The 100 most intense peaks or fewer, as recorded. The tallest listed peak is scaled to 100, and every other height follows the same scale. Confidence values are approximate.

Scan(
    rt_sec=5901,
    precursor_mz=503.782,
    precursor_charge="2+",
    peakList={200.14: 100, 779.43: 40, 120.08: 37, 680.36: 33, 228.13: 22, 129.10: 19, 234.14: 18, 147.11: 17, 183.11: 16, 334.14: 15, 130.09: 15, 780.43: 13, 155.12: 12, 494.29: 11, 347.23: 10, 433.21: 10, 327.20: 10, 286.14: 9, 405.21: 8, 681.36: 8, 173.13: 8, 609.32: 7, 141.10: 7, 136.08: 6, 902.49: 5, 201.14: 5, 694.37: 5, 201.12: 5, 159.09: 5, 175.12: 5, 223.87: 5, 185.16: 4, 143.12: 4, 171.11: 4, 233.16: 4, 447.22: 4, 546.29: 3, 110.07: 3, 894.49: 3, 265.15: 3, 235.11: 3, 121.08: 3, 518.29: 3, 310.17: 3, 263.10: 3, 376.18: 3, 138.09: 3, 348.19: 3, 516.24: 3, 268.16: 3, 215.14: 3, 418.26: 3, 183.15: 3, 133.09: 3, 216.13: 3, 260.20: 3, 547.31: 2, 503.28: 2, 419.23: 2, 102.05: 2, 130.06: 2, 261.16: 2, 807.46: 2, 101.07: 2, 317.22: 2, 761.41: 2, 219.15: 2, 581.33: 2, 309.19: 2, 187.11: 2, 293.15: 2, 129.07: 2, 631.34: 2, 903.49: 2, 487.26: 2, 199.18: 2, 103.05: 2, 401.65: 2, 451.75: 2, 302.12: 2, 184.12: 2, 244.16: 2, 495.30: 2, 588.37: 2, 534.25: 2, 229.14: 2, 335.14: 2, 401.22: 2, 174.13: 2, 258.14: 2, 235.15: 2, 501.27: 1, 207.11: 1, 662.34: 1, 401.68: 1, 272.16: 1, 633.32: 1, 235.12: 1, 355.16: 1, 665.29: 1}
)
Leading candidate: NLVADFISK
Confidence: 0.99
Elemental formula: C46H75N11O14
Intensity explained: 75%
Neutral mass: 1005.549 Da
Order not shown by the fragments: N1-L2
Peak annotations:
147.11 y1
234.14 y2
347.23 y3
494.29 y4
609.32 y5
680.36 y6
779.43 y7
228.13 b2
327.20 b3
129.10 y1-18
130.09 y1-17
216.13 y2-18
662.34 y6-18
761.41 y7-18
309.19 b3-18
310.17 b3-17
200.14 a2
143.12 int VA-28
171.11 int VA
173.13 int IS-28
183.11 int IS-18
201.12 int IS
233.16 int FI-28
235.11 int DF-28
261.16 int FI
263.10 int DF
286.14 int VAD
334.14 int ADF
348.19 int FIS
376.18 int DFI
433.21 int VADF
447.22 int ADFI
120.08 immonium F
121.08 immonium F 13C
174.13 int IS-28 13C
184.12 int IS-18 13C
201.14 a2 13C
229.14 b2 13C
235.15 y2 13C
335.14 int ADF 13C
495.30 y4 13C
681.36 y6 13C
780.43 y7 13C

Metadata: Sample details: organism: Arabidopsis thaliana; strain: Col-0; material: purified chloroplasts from rosette leaves; time: about 9 weeks after sowing; medium: potting mix, short day (10 h light); extract: PreOmics iST lysis, S-trap tryptic digest. The peptides result from digestion with trypsin. Note that the data were acquired on Q Exactive HF with HCD fragmentation.